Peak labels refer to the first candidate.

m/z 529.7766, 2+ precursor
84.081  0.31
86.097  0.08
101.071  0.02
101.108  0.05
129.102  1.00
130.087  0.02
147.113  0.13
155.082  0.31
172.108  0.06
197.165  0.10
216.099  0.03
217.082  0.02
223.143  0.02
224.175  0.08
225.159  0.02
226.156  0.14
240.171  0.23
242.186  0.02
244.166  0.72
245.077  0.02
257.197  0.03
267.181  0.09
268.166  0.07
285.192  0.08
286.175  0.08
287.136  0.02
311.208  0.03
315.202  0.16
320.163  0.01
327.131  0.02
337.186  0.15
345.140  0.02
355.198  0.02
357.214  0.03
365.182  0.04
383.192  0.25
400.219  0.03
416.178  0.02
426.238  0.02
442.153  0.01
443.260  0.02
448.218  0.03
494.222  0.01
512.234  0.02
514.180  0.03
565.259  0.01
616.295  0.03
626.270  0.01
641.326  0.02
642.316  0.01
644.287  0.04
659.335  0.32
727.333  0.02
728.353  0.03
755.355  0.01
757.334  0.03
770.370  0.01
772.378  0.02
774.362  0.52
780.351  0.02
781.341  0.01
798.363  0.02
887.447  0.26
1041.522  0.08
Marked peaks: {"147.113": "y1", "244.166": "y2", "659.335": "y6", "887.447": "y8", "172.108": "b1", "287.136": "b2", "400.219": "b3", "129.102": "y1-H2O", "130.087": "y1-NH3", "226.156": "y2-H2O", "641.326": "y6-H2O", "642.316": "y6-NH3", "383.192": "b3-NH3", "798.363": "b7-NH3", "416.178": "GDDK internal", "84.081": "Imm-K-NH3", "86.097": "Imm-L/I", "101.108": "Imm-K"}
Matches:
1. (carb)-KDIGDDKPK [55%]
2. K(carb)DIGDDKPK [35%]
The site of the modification is ambiguous.

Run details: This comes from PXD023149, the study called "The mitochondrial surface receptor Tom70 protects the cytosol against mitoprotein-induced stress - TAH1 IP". Sampled organism(s): Saccharomyces cerevisiae. Experimental condition: material: cell lysate; extract: GFP-Trap immunoprecipitate. Enzyme used for proteolysis: trypsin. Instrument for these spectra: Q Exactive HF. The software merged each recognised isotope cluster into one peak at charge 1.